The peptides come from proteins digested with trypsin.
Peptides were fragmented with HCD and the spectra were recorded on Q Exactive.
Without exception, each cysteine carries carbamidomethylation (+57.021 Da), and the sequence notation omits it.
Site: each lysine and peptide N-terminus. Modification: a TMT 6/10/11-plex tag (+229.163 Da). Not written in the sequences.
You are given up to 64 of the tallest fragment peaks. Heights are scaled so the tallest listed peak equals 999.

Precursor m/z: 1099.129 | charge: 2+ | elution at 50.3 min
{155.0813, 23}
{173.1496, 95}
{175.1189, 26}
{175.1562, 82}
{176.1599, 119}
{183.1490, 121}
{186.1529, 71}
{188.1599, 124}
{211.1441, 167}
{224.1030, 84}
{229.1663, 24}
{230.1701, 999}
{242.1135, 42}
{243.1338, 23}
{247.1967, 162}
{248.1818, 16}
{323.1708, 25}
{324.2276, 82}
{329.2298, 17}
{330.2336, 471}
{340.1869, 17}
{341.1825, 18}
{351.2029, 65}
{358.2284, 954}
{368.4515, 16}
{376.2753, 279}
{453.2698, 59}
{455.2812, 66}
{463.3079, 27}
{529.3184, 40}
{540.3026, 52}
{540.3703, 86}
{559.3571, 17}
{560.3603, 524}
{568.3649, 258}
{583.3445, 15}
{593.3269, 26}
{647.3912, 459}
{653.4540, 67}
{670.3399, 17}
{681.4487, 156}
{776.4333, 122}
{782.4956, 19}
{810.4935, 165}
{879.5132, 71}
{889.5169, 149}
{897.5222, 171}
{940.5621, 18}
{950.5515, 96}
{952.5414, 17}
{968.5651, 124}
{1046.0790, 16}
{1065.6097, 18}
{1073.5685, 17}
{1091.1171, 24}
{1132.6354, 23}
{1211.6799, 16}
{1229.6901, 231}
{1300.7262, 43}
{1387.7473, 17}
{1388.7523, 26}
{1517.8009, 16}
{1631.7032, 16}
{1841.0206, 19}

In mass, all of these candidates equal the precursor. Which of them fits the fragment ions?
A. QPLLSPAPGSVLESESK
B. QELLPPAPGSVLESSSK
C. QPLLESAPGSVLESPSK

Candidate C: QPLLESAPGSVLESPSK. Matched b and y ions per candidate: 6 for A, 8 for B and 17 for C.

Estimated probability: 99%
Peak assignments: PG internal = 155.08 | PL-CO internal = 183.15 | PL internal = 211.14 | PGS-H2O internal = 224.10 | tag ion = 230.17 | PGS internal = 242.11 | LE internal = 243.13 | PLL internal = 324.23 | a1 = 330.23 | PGSV internal = 341.18 | b1 = 358.23 | y1 = 376.28 | PLLE internal = 453.27 | b2 = 455.28 | y2 = 463.31 | PLLES internal = 540.30 | a3 = 540.37 | y3 = 560.36 | b3 = 568.36 | y4 = 647.39 | a4 = 653.45 | b4 = 681.45 | y5 = 776.43 | a5 = 782.50 | b5 = 810.49 | b6-H2O = 879.51 | y6 = 889.52 | b6 = 897.52 | a7 = 940.56 | b7-H2O = 950.55 | b7 = 968.57 | b8 = 1065.61 | y9 = 1132.64 | y10-H2O = 1211.68 | y10 = 1229.69 | y11 = 1300.73